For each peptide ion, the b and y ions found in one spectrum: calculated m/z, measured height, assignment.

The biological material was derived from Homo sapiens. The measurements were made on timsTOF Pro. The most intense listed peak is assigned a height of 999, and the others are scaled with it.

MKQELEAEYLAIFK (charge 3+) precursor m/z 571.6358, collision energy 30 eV
1) 630.328 : 999 b5
2) 480.229 : 876 b8++
3) 754.450 : 850 y6
4) 791.430 : 736 y13++
5) 591.386 : 692 y5
6) 883.492 : 622 y7
7) 954.529 : 605 y8
8) 759.371 : 579 b6
9) 294.181 : 570 y2
10) 407.265 : 535 y3
11) 1306.635 : 517 b11
12) 959.450 : 482 b8
13) 1083.572 : 482 y9
14) 478.302 : 456 y4
15) 830.408 : 447 b7
16) 517.244 : 430 b4

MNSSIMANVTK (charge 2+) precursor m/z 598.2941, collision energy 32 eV
1) 776.433 : 999 y7
2) 1064.541 : 941 y10
3) 533.239 : 627 b5
4) 849.359 : 619 b8
5) 663.349 : 561 y6
6) 532.309 : 545 y5
7) 950.498 : 537 y9
8) 863.466 : 289 y8

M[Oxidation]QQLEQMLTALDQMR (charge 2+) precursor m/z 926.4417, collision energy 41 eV
1) 404.160 : 999 b3
2) 1448.724 : 902 y12
3) 434.218 : 727 y3
4) 517.244 : 719 b4
5) 834.414 : 657 y7
6) 947.498 : 526 y8
7) 733.366 : 500 y6
8) 1335.640 : 430 y11
9) 662.329 : 350 y5
10) 1206.597 : 315 y10

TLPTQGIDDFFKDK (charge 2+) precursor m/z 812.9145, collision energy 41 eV
1) 941.457 : 999 b9
2) 413.239 : 898 b4
3) 1410.690 : 898 y12
4) 799.398 : 696 y6
5) 1084.531 : 658 y9
6) 1313.637 : 658 y11
7) 914.425 : 582 y7
8) 1027.510 : 569 y8
9) 1212.589 : 240 y10

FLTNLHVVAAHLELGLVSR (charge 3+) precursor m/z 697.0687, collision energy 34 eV
1) 723.399 : 999 b13++
2) 773.452 : 895 y7
3) 915.023 : 675 y17++
4) 750.936 : 556 y14++
5) 1066.604 : 548 b10
6) 512.301 : 520 y9++
7) 658.877 : 448 b12++
8) 779.941 : 420 b14++
9) 583.338 : 409 y11++
10) 682.406 : 386 y13++
11) 602.335 : 347 b11++
12) 474.303 : 340 y4
13) 864.993 : 336 b16++
14) 531.325 : 328 y5
15) 644.409 : 309 y6
16) 914.528 : 309 b17++
17) 726.393 : 289 b6
18) 589.334 : 281 b5
19) 886.536 : 259 y8
20) 362.207 : 251 b3
21) 924.530 : 243 b8
22) 476.250 : 231 b4
23) 1264.737 : 228 y12
24) 825.462 : 201 b7
25) 1023.595 : 197 y9
26) 1094.632 : 189 y10
27) 1165.669 : 189 y11

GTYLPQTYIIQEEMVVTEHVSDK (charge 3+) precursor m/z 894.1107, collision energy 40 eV
1) 1123.554 : 999 y19++
2) 1180.096 : 712 y20++
3) 815.389 : 697 y7
4) 960.475 : 604 y16++
5) 1010.998 : 604 y17++
6) 924.446 : 560 b8
7) 585.299 : 532 y5
8) 435.224 : 525 b4
9) 714.342 : 510 y6
10) 1273.609 : 446 y11
11) 1013.526 : 374 y9
12) 761.383 : 359 b7
13) 914.458 : 331 y8
14) 448.240 : 194 y4

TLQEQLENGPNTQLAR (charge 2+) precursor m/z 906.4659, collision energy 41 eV
1) 842.425 : 999 b7
2) 588.346 : 991 y5
3) 343.198 : 966 b3
4) 970.506 : 837 y9
5) 472.240 : 747 b4
6) 487.299 : 731 y4
7) 713.383 : 690 b6
8) 1340.692 : 690 y12
9) 1099.549 : 617 y10
10) 1212.633 : 544 y11
11) 799.442 : 520 y7
12) 856.464 : 487 y8
13) 956.468 : 390 b8
14) 600.299 : 284 b5

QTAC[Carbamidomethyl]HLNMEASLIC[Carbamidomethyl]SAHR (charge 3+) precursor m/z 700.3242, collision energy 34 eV
1) 1274.598 : 999 y11
2) 543.229 : 562 b9++
3) 630.278 : 524 y5
4) 578.747 : 456 b10++
5) 598.240 : 443 b5
6) 943.478 : 431 y8
7) 743.362 : 406 y6
8) 1143.557 : 381 y10
9) 1014.515 : 375 y9
10) 825.367 : 362 b7
11) 470.247 : 325 y4
12) 472.243 : 281 y8++
13) 751.366 : 219 y13++

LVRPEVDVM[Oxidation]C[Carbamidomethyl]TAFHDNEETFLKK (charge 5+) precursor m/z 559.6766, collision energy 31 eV
1) 595.356 : 999 b5
2) 809.452 : 619 b7
3) 369.261 : 363 b3
4) 636.408 : 315 y5
5) 694.425 : 286 b6
6) 388.292 : 283 y3
7) 870.406 : 219 y14++
8) 504.772 : 214 y8++
9) 1123.563 : 208 y9
10) 894.493 : 194 y7
11) 765.451 : 171 y6
12) 943.924 : 168 y15++
13) 704.349 : 153 y11++
14) 908.520 : 145 b8
15) 630.815 : 140 y10++
16) 405.229 : 137 b7++
17) 790.391 : 137 y13++
18) 383.229 : 129 y6++
19) 993.458 : 123 y16++
20) 1015.459 : 118 b17++
21) 275.208 : 109 y2
22) 739.867 : 107 y12++
23) 1260.622 : 102 y10
24) 1008.536 : 98 y8
25) 535.360 : 82 y4
26) 454.764 : 61 b8++
27) 1260.580 : 58 b21++